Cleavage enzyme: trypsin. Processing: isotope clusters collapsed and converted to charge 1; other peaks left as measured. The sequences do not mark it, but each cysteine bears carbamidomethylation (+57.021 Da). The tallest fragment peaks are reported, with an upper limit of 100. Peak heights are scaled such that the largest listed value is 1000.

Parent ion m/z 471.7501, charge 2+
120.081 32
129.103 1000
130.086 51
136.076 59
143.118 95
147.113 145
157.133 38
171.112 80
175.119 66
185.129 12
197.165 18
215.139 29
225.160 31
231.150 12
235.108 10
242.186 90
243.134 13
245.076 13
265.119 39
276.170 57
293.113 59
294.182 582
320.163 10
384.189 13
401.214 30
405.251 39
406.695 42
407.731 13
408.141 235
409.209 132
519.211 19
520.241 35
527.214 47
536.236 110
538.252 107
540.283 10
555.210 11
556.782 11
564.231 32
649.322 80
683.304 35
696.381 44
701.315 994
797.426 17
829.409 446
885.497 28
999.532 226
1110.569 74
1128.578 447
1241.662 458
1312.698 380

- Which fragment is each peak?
  120.081: imm. F
129.103: y1-18
130.086: y1-17
136.076: imm. Y
147.113: y1
225.160: b2-17
242.186: b2
245.076: int. ED
265.119: int. YE-28
276.170: y2-18
293.113: int. YE
294.182: y2
405.251: b3
406.695: y6-17(2+)
408.141: int. YED
409.209: y3
520.241: y4-18
536.236: int. KYED
538.252: y4
555.210: int. YEDF
649.322: b5
683.304: y5-18
701.315: y5
829.409: y6

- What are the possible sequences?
  LKYEDFK - 0.99

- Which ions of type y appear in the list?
  y1, y2, y3, y4, y5 and y6.